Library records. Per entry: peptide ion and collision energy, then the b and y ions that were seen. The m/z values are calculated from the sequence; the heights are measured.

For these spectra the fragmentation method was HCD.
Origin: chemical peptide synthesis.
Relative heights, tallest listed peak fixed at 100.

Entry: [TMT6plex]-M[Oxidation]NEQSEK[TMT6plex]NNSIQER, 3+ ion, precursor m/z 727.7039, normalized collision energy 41
175.119	100	y1
304.162	14	y2
377.206	8	b1
432.220	25	y3
491.249	11	b2
545.304	17	y4
609.344	36	y8^2
632.336	28	y5
673.865	17	y9^2
717.381	25	y10^2
746.379	25	y6
775.388	8	b9^2
781.410	33	y11^2
818.904	14	b10^2
845.932	25	y12^2
860.422	36	y7
902.953	69	y13^2
1217.680	8	y8
1433.755	14	y10

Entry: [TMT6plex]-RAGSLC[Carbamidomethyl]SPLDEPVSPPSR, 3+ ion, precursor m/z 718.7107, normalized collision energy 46
175.119	70	y1
193.639	7	b1^2
228.632	4	y4^2
257.669	5	b3^2
262.151	7	y2
301.185	29	b4^2
357.727	13	b5^2
359.204	33	y3
386.271	21	b1
437.742	45	b6^2
456.257	100	y4
481.258	28	b7^2
514.330	5	b3
529.784	9	b8^2
543.289	71	y5
586.326	9	b9^2
601.362	24	b4
642.357	29	y6
643.840	38	b10^2
708.361	6	b11^2
714.446	27	b5
739.410	99	y7
777.385	5	y14^2
868.452	30	y8
874.477	10	b6
898.464	2	b15^2
961.509	15	b7
983.479	17	y9
1058.561	2	b8
1096.563	6	y10
1193.616	5	y11
1286.672	13	b10

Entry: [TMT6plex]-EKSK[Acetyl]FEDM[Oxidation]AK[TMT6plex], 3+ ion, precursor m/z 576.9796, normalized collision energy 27
297.678	14	y3^2
355.191	20	y4^2
372.726	18	b4^2
376.276	93	y1
419.713	8	y5^2
446.260	20	b5^2
447.313	100	y2
487.308	35	b2
493.247	22	y6^2
510.782	16	b6^2
568.295	24	b7^2
574.340	18	b3
578.299	11	y7^2
594.348	42	y3
641.813	10	b8^2
677.332	4	b9^2
709.375	61	y4
744.445	50	b4
838.418	44	y5
891.514	25	b5
985.486	18	y6
1020.556	16	b6
1135.583	7	b7

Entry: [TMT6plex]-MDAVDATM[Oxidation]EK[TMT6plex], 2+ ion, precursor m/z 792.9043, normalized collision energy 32
361.211	29	b1
376.276	53	y1
476.238	100	b2
505.318	21	y2
547.275	40	b3
646.343	52	b4
652.354	6	y3
753.401	9	y4
824.439	30	y5
832.407	24	b6
933.455	16	b7
939.465	14	y6
1038.534	6	y7
1080.490	3	b8
1109.571	15	y8
1209.533	9	b9
1224.598	8	y9

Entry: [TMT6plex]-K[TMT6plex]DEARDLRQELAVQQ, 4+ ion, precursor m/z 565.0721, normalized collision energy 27
147.076	32	y1
416.252	5	b3^2
567.321	5	b10^3
605.016	5	b11^3
628.695	32	b12^3
661.718	77	b13^3
704.404	100	b14^3

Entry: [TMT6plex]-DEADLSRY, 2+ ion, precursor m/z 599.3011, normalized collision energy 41
182.081	4	y1
338.182	3	y2
345.197	15	b1
425.214	4	y3
474.240	18	b2
508.764	7	b7^2
538.298	36	y4
545.277	14	b3
653.325	2	y5
660.304	100	b4
724.362	6	y6
773.388	13	b5
853.405	13	y7
860.420	7	b6

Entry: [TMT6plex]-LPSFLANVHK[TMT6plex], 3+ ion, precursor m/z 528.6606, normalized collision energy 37
257.171	62	y2^2
306.705	5	y3^2
343.254	20	b1
363.727	3	y4^2
376.276	66	y1
399.245	3	y5^2
513.335	100	y2
527.339	15	b3
612.403	8	y3
621.364	3	y9^2
674.407	50	b4
726.446	9	y4
787.492	17	b5
797.483	7	y5
858.529	12	b6
972.572	15	b7
1071.640	3	b8

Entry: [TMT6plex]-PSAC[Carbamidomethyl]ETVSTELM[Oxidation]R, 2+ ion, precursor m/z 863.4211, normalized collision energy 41
175.119	100	y1
327.223	6	b1
414.255	53	b2
485.292	51	b3
645.323	40	b4
774.365	69	b5
875.413	64	b6
974.481	37	b7
1061.513	19	b8
1162.561	9	b9
1291.604	20	b10

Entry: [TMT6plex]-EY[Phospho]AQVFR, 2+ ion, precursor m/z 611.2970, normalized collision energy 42
175.119	100	y1
322.187	25	y2
359.213	32	b1
421.256	12	y3
549.314	8	y4
602.242	35	b2
620.352	10	y5
673.280	45	b3
801.338	78	b4
863.381	10	y6
900.407	14	b5

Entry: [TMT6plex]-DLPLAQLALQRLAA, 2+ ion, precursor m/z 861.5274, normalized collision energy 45
161.092	2	y2
345.197	100	b1
430.277	22	y4
458.281	24	b2
555.334	8	b3
558.336	3	y5
668.418	21	b4
671.420	3	y6
724.943	1	b11^2
739.455	13	b5
742.457	4	y7
855.541	3	y8
867.514	16	b6
980.598	3	b7
983.600	3	y9
1051.635	3	b8
1054.637	6	y10
1167.721	3	y11
1264.774	11	y12
1377.858	8	y13

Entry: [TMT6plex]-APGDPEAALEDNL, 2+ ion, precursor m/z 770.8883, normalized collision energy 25
246.145	17	y2
301.207	17	b1
361.172	12	y3
455.282	2	b3
490.214	12	y4
570.308	65	b4
603.298	10	y5
667.361	2	b5
674.336	5	y6
745.373	2	y7
796.404	33	b6
867.441	48	b7
938.478	100	b8
971.468	5	y9
1051.562	43	b9
1180.605	21	b10
1240.569	2	y12
1295.632	14	b11